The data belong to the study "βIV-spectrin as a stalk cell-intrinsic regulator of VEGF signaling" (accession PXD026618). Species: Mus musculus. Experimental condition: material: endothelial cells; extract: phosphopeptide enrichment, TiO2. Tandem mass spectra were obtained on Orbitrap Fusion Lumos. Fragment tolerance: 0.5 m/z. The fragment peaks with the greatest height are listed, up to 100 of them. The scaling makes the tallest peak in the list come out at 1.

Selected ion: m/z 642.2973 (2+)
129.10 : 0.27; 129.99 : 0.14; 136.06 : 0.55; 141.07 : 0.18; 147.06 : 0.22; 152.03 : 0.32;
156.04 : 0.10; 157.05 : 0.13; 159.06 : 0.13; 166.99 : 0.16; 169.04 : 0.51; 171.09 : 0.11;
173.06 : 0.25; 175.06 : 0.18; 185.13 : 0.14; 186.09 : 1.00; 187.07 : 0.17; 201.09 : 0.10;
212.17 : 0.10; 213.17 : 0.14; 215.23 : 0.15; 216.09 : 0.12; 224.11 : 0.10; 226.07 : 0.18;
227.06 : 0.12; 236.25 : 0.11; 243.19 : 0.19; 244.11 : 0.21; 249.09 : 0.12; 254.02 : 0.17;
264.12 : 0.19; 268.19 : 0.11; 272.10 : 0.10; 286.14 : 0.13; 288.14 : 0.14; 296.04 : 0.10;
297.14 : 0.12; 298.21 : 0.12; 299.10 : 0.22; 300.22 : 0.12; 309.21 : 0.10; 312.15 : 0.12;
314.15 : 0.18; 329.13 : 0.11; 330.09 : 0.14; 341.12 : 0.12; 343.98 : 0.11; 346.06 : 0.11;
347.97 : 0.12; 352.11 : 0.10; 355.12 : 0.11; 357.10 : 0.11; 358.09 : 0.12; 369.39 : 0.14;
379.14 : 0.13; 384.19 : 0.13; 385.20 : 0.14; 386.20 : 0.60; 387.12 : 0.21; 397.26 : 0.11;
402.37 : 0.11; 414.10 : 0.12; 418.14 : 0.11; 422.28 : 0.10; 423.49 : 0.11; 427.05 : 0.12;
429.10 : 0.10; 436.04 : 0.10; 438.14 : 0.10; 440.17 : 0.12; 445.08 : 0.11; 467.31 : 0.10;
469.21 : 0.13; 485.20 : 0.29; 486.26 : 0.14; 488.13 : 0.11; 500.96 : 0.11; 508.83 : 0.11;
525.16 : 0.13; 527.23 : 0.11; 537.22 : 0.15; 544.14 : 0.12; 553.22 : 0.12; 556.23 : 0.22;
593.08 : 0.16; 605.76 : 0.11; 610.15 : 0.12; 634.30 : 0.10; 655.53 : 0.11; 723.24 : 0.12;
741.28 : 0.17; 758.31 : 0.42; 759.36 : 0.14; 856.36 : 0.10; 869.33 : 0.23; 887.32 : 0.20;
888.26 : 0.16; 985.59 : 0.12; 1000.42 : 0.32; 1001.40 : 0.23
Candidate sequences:
- GQLEDSAVGS(ph)LK: highly likely
Mods: phosphorylation on S10; Chemical formula: C50H87N14O23P; Theoretical neutral mass: 1282.5806 Da; Precursor mass error: -0.4 ppm; Cleavages seen: 6 of 11; Precursor neutral mass: 1282.580 Da; Residues the ladder does not order: G1-Q2, S6-G9, S10-L11
Annotation: 147.06 is y1 | 427.05 is y3 | 741.28 is y7 | 856.36 is y8 | 186.09 is b2 | 299.10 is b3 | 129.10 is y1-H2O | 329.13 is y3-H3PO4 | 386.20 is y4-H3PO4 | 485.20 is y5-H3PO4 | 556.23 is y6-H3PO4 | 758.31 is y8-H3PO4 | 887.32 is y9-H3PO4 | 1000.42 is y10-H3PO4 | 169.04 is b2-NH3 | 525.16 is b5-H2O | 387.12 is y4-H3PO4 M+1 | 759.36 is y8-H3PO4 M+1 | 1001.40 is y10-H3PO4 M+1